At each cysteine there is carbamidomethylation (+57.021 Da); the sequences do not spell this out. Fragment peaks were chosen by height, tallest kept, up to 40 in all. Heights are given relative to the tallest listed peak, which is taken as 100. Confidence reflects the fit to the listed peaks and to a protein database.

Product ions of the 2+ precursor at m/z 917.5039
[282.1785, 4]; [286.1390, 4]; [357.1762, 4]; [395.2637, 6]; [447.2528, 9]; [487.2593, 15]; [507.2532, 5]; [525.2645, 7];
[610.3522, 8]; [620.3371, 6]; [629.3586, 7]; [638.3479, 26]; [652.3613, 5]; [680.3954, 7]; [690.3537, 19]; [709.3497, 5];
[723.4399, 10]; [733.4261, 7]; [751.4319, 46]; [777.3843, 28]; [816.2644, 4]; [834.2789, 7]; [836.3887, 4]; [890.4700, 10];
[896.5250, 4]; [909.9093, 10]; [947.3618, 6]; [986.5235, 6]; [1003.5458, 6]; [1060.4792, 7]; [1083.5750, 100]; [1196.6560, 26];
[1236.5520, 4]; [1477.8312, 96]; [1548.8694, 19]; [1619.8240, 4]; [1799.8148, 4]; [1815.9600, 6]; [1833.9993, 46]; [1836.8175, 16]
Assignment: EGVAPALLPSVEALPAGSR (prob. 90%)
Monoisotopic mass: 1832.9996 Da; Matched intensity: 72%; Backbone bonds with an ion: 7 of 18; Neutral mass: 1832.993 Da; Order not shown by the fragments: E1-V3, P5-A6, S10-L14, P15-R19
Ion assignments: 282.1785: int PAL, 286.1390: b3, 357.1762: b4, 395.2637: int PALL, 487.2593: y5, 507.2532: b6-H2O, 525.2645: b6, 610.3522: a7, 620.3371: b7-H2O, 638.3479: b7, 723.4399: a8, 733.4261: b8-H2O, 751.4319: b8, 986.5235: y10, 1083.5750: y11, 1196.6560: y12, 1477.8312: y15, 1548.8694: y16, 1833.9993: p

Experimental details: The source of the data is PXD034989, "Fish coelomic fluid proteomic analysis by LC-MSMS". Proteins were digested with trypsin. MS instrument: timsTOF Pro.